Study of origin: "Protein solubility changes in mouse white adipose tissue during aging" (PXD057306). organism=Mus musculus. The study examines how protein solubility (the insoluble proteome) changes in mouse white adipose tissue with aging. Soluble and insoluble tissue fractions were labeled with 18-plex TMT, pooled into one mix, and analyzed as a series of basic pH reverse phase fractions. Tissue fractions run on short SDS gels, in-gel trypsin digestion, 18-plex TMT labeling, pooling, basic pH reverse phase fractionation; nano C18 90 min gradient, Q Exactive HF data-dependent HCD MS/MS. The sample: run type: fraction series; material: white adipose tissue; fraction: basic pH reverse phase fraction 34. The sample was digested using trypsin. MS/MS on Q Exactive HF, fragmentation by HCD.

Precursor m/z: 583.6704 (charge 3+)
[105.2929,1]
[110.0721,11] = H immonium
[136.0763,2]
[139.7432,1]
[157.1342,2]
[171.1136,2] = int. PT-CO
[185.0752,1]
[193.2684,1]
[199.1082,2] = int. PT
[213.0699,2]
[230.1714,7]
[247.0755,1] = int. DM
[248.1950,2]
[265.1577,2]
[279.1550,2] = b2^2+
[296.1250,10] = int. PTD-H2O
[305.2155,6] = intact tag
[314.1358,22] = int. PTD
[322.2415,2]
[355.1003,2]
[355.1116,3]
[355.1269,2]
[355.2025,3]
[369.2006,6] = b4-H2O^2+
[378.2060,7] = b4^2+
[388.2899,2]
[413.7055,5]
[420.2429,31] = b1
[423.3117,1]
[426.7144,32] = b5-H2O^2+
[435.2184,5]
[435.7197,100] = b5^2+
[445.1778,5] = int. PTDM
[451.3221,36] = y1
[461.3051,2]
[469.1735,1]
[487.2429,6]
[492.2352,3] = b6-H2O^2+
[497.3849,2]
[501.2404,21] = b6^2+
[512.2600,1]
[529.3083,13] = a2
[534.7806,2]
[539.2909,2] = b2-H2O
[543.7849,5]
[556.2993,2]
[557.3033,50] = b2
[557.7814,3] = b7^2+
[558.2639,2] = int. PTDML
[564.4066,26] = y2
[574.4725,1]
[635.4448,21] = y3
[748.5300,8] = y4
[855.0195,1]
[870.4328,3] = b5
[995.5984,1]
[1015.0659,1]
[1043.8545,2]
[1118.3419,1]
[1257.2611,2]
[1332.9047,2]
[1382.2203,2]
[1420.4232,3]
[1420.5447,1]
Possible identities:
- [TMTpro]-DHPTDMLALK[TMTpro]	0.99
Molecular formula: C65[13C]14H131N15[15N]4O22S; Theoretical neutral mass: 1747.9788 Da; Precursor mass error: +6.0 ppm; Explained intensity: 83%; Bonds covered: 8 of 9; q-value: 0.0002; Neutral mass: 1747.989 Da; Residues the ladder does not order: P3-T4